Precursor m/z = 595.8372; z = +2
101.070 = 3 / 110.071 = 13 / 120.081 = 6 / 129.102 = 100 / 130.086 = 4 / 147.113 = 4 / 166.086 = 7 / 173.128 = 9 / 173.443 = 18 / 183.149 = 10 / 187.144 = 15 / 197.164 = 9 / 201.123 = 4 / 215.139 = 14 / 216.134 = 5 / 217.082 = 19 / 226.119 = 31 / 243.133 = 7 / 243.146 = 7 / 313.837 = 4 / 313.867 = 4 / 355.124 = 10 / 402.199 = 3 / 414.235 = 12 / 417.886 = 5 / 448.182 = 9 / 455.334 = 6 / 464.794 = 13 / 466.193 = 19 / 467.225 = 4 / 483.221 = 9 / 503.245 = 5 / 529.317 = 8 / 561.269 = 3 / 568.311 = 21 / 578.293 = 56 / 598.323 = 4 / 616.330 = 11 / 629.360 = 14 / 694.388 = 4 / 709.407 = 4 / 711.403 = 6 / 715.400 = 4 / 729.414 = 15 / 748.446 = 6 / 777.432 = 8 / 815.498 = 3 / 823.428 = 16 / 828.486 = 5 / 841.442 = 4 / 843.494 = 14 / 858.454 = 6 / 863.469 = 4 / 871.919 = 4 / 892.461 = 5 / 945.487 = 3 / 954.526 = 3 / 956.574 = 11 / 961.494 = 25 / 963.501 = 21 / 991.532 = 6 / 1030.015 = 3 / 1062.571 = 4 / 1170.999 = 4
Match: KVADSKTLLES, probability 99%
Theoretical neutral mass: 1189.6554 Da
Explained intensity: 17%
Bonds covered: 7 of 10
Taxon: Homo sapiens
Observed mass: 1189.660 Da
Order taken from the database: S5-K6, T7-L8, E10-S11
Annotated peaks: 217.082 [y2-H2O+], 414.235 [b4+], 629.360 [b6+], 777.432 [y7+], 815.498 [a8+], 843.494 [b8+], 892.461 [y8+], 945.487 [y9-H2O+], 956.574 [b9+], 963.501 [y9+], 1062.571 [y10+]

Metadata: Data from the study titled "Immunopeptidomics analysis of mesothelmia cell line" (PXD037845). Source organism: Homo sapiens. No protease step here; the peptides were measured undigested. MS used: Orbitrap Fusion.